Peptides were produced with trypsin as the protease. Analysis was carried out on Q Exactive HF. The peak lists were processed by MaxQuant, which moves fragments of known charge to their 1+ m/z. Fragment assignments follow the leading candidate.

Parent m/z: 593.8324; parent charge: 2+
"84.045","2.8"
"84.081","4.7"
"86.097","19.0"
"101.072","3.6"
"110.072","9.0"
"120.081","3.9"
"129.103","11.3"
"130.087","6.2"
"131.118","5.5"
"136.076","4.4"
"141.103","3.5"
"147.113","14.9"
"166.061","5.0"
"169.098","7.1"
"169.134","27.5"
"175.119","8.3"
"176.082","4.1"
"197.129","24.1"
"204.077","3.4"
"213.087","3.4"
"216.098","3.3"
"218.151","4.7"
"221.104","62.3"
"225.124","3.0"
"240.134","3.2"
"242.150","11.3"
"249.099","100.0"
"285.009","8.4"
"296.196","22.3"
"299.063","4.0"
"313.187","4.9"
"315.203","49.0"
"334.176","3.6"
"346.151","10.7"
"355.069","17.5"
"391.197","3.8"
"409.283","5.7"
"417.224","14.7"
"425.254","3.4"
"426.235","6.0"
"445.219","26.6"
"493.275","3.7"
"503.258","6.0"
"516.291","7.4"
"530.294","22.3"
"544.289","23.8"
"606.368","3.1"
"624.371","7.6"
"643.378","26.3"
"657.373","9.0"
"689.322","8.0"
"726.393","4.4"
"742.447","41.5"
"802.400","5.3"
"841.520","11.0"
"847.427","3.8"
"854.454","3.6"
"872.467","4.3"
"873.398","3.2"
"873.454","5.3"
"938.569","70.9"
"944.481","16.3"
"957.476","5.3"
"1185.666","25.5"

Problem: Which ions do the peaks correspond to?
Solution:
84.045  a(1)
84.081  imm(K-NH3)
86.097  imm(L/I)
101.072  imm(Q)
110.072  imm(H)
129.103  y(1)-H2O
130.087  y(1)-NH3
141.103  internal PA-CO
147.113  y(1)
169.098  internal PA
169.134  internal PV-CO
197.129  internal PV
216.098  internal SQ
218.151  y(2)
221.104  a(2)
249.099  b(2)
296.196  internal PVV
313.187  y(6)-H2O++
315.203  y(3)
346.151  b(3)
409.283  internal PVVI
417.224  a(4)
425.254  y(4)-H2O
426.235  y(4)-NH3
445.219  b(4)
516.291  a(5)
530.294  y(5)
544.289  b(5)
624.371  internal PVVISQ
643.378  y(6)
657.373  b(6)
726.393  b(7)-H2O
742.447  y(7)
841.520  y(8)
854.454  b(8)-H2O
872.467  b(8)
938.569  y(9)

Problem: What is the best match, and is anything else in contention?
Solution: [Gln->pyro-Glu]-QHPVVISQPAK
Confidence: near certain, 99%

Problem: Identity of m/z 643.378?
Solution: The ion at m/z 643.378 is y(6), corresponding to the last 6 residues (ISQPAK), charge 1+.